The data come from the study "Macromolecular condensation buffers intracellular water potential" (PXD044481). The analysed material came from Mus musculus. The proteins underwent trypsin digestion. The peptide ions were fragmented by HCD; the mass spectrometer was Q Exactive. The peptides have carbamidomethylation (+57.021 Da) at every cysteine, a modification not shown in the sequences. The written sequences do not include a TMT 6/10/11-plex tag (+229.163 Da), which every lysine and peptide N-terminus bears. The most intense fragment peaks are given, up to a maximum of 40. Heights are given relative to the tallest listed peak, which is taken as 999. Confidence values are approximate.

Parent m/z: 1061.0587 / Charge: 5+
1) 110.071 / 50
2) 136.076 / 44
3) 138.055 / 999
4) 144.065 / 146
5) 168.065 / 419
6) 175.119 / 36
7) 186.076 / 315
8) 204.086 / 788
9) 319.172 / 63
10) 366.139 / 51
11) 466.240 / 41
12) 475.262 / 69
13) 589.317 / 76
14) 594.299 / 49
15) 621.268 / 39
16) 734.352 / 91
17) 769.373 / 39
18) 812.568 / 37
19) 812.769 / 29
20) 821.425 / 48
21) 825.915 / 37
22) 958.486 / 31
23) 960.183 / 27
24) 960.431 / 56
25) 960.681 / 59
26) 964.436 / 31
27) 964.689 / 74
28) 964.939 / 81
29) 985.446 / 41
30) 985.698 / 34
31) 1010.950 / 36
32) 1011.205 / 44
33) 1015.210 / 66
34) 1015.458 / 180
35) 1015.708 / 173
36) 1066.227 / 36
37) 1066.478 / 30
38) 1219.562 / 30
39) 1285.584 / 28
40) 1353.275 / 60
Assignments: 175.119 -> y1; 466.240 -> y4; 594.299 -> y5; 821.425 -> y7; 958.486 -> y8; 1219.562 -> y10; 475.262 -> b4++; 589.317 -> b6++; 769.373 -> b9++; 825.915 -> b10++; 138.055 -> ox HexNAc fragment; 144.065 -> ox HexNAc fragment; 168.065 -> ox HexNAc-2H2O; 186.076 -> ox HexNAc-H2O; 204.086 -> ox HexNAc; 366.139 -> ox HexHexNAc; 964.436 -> Y0++++; 1015.210 -> Y1++++; 1285.584 -> Y0+++; 1353.275 -> Y1+++; 110.071 -> imm H; 964.689 -> Y0++++ 13C; 964.939 -> Y0++++ 13C2; 1015.458 -> Y1++++ 13C; 1015.708 -> Y1++++ 13C2
Candidates:
* SCKDLDECALGTHNCSEAETCHNIQGSFR carrying about 1445 Da of N-glycan of unsettled composition, taking the precursor as the M+2 isotope peak (prob. 90%)
Precursor neutral mass: 5300.257 Da